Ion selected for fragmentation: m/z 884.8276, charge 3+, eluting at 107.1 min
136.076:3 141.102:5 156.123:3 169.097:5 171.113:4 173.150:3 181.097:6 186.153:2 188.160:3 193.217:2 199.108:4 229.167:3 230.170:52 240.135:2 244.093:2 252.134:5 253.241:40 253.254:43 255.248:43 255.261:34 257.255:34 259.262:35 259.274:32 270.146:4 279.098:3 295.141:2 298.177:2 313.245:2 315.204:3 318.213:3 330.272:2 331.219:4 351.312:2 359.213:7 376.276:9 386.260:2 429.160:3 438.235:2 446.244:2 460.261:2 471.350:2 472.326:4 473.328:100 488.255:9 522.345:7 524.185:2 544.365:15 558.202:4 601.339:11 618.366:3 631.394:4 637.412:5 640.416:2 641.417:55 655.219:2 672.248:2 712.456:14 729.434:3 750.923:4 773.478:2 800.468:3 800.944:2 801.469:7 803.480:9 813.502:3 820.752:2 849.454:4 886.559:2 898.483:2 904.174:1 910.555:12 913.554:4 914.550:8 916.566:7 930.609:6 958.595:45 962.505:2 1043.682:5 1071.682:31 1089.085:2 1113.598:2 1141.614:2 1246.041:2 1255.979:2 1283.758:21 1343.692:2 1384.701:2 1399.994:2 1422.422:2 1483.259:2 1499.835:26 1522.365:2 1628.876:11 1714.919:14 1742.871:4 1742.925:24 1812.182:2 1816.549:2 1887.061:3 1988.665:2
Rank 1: [TMT6plex]-EELK[TMT6plex]IPDTDENPTAPAPK[TMT6plex]
Confidence in the match: confident, 99%
Alternatives: nothing close
Modified residues: a TMT 6/10/11-plex tag on the N-terminus, a TMT 6/10/11-plex tag on K4 and a TMT 6/10/11-plex tag on K18
Molecular formula: C109[13C]12H197N24[15N]3O38
Calculated monoisotopic mass: 2651.4626 Da
Precursor mass error: -0.6 ppm
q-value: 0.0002
Protein match: V-type proton ATPase subunit a (MGAL_10B027985, A0A8B6DAR5)
Position in protein: 76-93
Observed mass: 2651.461 Da
What each peak is: y2 473.328 | y4 641.417 | cleaved tag 230.170 | b4 958.595 | b5 1071.682 | b9 1499.835 | b11 1742.925 | b7 1283.758 | y3 544.365 | y5 712.456 | a11 1714.919 | y7 910.555 | b3 601.339 | b10 1628.876 | y1 376.276 | b2 488.255 | b1 359.213 | int PT-H2O 181.097 | int AP 169.097 | int AP-CO 141.102 | a5 1043.682 | int PTA-H2O 252.134 | int PDTDE 558.202 | int PTA 270.146 | a1 331.219 | int PT 199.108 | int PT-CO 171.113 | y6 813.502 | int PDTD 429.160 | a2 460.261 | int LK[TMT6plex] 471.350 | int APA 240.135 | int PDTDEN 672.248 | b13-NH3(2+) 962.505 | int PTAPA 438.235 | int EN 244.093

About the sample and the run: The sample was taken from Mytilus galloprovincialis. The study tests how two cryoprotectants, dimethyl sulfoxide and ethylene glycol, affect Mediterranean mussel oocytes, either alone with flash freezing or followed by monitored slow freezing, against seawater controls. Oocytes from four females were split into five treatments. The 20 samples were TMT-labelled and pooled, so each run holds a mix of conditions. Conditions of this sample: material: oocytes; multiplexed conditions: seawater control, DMSO 1.5 M, ethylene glycol 1.5 M, each cryoprotectant with flash freezing or monitored slow freezing; fraction: 3. Digestion: trypsin. The mass spectrometer was LTQ Orbitrap Elite.